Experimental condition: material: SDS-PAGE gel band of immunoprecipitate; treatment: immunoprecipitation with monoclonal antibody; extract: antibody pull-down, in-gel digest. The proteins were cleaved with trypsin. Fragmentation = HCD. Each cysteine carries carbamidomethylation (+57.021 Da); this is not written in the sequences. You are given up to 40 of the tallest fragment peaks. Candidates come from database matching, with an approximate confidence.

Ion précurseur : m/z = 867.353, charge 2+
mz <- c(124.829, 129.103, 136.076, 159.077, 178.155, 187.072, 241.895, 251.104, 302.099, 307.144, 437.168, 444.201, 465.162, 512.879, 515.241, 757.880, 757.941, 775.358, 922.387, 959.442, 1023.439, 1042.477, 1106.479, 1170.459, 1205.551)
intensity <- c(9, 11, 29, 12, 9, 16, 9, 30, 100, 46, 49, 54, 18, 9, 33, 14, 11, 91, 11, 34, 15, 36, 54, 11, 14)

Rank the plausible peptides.
#1 GEDYVM(+15.99)TM(+15.99)PYAHCK (prob. 99%)

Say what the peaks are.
{"129.10": "y1-H2O", "136.08": "imm(Y)", "159.08": "a2", "187.07": "b2", "302.10": "b3", "307.14": "y2", "437.17": "a4", "444.20": "y3", "465.16": "b4", "515.24": "y4", "775.36": "y6", "922.39": "y7", "959.44": "y8-CH4SO", "1023.44": "y8", "1106.48": "y9-CH4SO", "1205.55": "y10-CH4SO"}

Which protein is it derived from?
Oxysterol-binding protein-related protein 8 (OSBPL8, Q9BZF1, Homo sapiens), residues 563 to 576.